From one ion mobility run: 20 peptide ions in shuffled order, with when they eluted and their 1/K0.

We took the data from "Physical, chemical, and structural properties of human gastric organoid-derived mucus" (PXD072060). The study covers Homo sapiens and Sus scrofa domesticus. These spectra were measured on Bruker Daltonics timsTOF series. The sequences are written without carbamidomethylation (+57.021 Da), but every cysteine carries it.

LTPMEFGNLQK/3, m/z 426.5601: 35.9 min, 1/K0 0.700
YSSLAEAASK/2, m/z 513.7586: 13.2 min, 1/K0 0.815
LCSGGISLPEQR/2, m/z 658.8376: 27.6 min, 1/K0 0.898
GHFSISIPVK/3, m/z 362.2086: 35.3 min, 1/K0 0.695
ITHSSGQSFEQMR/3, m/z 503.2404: 16.2 min, 1/K0 0.747
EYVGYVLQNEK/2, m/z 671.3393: 28.2 min, 1/K0 0.932
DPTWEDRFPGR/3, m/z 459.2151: 28.9 min, 1/K0 0.720
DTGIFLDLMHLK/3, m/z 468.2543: 60.3 min, 1/K0 0.765
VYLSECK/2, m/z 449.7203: 11.7 min, 1/K0 0.766
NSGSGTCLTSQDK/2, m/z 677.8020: 7.3 min, 1/K0 0.915
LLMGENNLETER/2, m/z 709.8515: 28.3 min, 1/K0 0.943
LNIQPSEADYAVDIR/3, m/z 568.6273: 39.9 min, 1/K0 0.797
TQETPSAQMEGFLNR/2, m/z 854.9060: 37.8 min, 1/K0 1.011
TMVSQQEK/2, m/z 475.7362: 4.0 min, 1/K0 0.794
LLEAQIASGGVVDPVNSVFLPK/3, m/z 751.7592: 58.5 min, 1/K0 0.980
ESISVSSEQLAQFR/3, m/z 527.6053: 37.8 min, 1/K0 0.839
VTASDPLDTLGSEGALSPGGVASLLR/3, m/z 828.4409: 65.3 min, 1/K0 1.055
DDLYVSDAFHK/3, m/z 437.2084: 28.5 min, 1/K0 0.716
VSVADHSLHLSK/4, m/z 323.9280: 20.9 min, 1/K0 0.665
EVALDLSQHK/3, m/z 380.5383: 19.7 min, 1/K0 0.705